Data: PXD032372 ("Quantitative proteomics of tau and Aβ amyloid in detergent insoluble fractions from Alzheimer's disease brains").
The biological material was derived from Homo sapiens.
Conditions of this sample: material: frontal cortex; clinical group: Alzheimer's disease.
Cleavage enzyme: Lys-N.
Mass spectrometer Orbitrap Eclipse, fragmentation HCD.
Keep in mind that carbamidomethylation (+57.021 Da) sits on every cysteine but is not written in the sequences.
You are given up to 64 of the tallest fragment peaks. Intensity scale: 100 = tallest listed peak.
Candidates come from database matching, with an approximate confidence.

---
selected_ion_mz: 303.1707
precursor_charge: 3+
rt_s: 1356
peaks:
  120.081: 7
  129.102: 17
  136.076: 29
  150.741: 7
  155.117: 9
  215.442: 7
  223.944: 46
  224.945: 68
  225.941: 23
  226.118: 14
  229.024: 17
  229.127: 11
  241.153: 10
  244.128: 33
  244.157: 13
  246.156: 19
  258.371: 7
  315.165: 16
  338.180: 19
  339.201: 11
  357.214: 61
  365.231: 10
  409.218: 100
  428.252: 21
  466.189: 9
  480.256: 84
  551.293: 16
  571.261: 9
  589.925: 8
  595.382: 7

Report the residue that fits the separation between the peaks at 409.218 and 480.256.
For a gap of 71.038, the match is alanine (A), with residue mass 71.037.

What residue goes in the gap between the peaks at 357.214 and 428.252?
Between the peaks lies a gap of 71.038, matching alanine (A), for which the residue mass is 71.037.

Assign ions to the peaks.
246.156 y2+ +RA; 409.218 y3+ +Y; 480.256 y4+ +A; 551.293 y5+ +A; 244.128 b2+ +KD; 357.214 b3+ +I; 428.252 b4+ +A; 229.127 y2-NH3+; 226.118 b2-H2O+; 339.201 b3-H2O+; 136.076 Y immonium

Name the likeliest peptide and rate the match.
KDIAAYRA
Assignment confidence: 99%